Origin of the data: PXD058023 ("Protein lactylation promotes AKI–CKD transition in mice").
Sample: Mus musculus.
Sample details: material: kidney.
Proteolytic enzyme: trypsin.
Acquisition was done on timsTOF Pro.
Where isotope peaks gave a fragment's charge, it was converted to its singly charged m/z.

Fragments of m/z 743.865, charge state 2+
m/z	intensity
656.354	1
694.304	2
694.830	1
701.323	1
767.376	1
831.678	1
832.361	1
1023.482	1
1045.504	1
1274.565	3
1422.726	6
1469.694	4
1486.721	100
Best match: VINDK[+86.0368]HDDVM[+15.9949]AK (low)
Measured neutral mass: 1485.715 Da
Annotation: prec 1486.721; y10 1274.565; y6 694.304; b5 656.354; b8 1023.482; y8 1045.504